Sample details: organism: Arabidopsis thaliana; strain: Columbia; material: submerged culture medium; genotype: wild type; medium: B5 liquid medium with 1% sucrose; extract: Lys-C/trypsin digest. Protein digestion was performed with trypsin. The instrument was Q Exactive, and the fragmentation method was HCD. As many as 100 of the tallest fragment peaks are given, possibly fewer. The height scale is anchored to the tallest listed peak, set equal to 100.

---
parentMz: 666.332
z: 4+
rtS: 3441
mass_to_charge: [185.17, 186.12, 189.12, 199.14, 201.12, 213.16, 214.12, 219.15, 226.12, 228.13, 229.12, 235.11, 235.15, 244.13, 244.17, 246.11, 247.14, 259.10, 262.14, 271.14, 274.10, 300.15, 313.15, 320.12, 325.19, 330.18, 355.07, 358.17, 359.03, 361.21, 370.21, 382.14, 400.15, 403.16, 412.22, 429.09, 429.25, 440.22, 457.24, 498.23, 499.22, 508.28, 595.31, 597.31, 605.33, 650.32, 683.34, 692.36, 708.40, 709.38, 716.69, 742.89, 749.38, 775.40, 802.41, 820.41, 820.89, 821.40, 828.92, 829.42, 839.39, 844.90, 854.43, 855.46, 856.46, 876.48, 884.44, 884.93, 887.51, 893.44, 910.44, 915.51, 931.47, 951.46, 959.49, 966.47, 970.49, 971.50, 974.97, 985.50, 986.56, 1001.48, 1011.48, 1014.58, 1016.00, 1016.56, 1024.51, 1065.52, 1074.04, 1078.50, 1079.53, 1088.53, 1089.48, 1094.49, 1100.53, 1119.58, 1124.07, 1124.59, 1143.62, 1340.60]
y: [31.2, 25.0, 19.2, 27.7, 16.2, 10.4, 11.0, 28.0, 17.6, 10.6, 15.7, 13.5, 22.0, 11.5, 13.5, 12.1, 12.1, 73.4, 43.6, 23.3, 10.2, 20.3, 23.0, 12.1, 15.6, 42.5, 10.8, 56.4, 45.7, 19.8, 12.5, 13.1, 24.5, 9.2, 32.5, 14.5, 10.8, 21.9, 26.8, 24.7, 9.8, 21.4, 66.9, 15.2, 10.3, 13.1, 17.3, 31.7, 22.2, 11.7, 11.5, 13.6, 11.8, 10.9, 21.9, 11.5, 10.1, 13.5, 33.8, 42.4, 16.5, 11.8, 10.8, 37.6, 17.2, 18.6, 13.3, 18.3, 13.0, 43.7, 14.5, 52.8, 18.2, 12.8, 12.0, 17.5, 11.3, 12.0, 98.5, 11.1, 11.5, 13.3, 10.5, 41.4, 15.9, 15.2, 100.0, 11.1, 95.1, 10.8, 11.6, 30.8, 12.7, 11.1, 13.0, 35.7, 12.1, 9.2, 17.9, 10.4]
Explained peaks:
y2 262.14
y3 361.21
y4 508.28
y5 595.31
y6 708.40
y7 855.46
y8 970.49
y12^2 742.89
y14^2 828.92
y15^2 893.44
y16^2 974.97
y16^3 650.32
y17^2 1024.51
y17^3 683.34
y18^2 1074.04
y19^3 749.38
b3 246.11
y2-H2O 244.13
y14-NH3^2 820.41
y15-H2O^2 884.44
y15-NH3^2 884.93
y16-NH3^2 966.47
y17-NH3^2 1016.00
y18-NH3^2 1065.52
b5-NH3 400.15
b6-H2O 498.23
b6-NH3 499.22
b7-H2O 597.31
int(SGN) 259.10
int(GNV) 271.14
int(SGNV) 358.17
int(GNVV) 370.21
y14^2 M+1 829.42
y8 M+1 971.50
Interpretation: SASGNVVVYEGDRTKEDFISFVDK (almost certain)
Calculated mass: 2661.2922 Da
Backbone bonds with an ion: 15 of 23
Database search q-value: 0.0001
Stretches of unproven order: S1-S3, G4-N5, G11-D12, R13-E16, D23-K24